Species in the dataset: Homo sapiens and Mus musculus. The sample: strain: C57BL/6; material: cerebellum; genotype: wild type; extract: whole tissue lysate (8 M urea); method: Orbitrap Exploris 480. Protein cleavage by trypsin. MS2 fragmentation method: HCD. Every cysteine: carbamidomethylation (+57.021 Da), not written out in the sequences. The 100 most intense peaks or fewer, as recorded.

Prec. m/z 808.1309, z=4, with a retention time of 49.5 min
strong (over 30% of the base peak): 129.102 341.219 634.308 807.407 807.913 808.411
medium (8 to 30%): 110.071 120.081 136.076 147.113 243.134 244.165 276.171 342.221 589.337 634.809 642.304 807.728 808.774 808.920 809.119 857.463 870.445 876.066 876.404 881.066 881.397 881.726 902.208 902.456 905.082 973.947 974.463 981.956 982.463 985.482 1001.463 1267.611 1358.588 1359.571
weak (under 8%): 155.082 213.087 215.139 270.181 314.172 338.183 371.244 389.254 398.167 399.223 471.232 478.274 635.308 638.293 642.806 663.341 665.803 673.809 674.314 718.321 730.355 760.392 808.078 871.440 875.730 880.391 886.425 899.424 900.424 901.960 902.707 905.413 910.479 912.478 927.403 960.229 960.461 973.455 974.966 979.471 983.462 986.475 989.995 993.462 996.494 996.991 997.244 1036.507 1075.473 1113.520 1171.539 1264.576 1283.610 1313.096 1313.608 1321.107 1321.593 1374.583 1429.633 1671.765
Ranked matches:
1) FKLEAP(+15.99)DADELPRSDFDPGQDTYQHPPK | unlikely
2) FKLEAPDADELPRSDFDP(+15.99)GQDTYQHPPK | unlikely
3) FKLEAPDADELP(+15.99)RSDFDPGQDTYQHPPK | unlikely
Same sequence; the site is what is uncertain.
Annotated peaks (first sequence): 110.071 [Imm-H] | 120.081 [Imm-F] | 129.102 [y1-H2O] | 136.076 [Imm-Y] | 147.113 [y1] | 244.165 [y2] | 276.171 [b2] | 314.172 [int LEA] | 341.219 [y3] | 342.221 [y3 M+1] | 371.244 [b3-H2O] | 389.254 [b3] | 398.167 [int DPGQ] | 478.274 [y4] | 589.337 [b5] | 634.308 [y11^2+] | 634.809 [y11^2+ M+1] | 635.308 [y11^2+ M+2] | 870.445 [y7] | 881.066 [y23^3+] | 881.397 [y23^3+ M+1] | 881.726 [y23^3+ M+2] | 973.455 [b17-NH3^2+] | 981.956 [b17^2+] | 982.463 [b17^2+ M+1] | 985.482 [y8] | 1113.520 [y9] | 1171.539 [y20^2+] | 1264.576 [y22^2+] | 1267.611 [y11] | 1321.107 [y23^2+]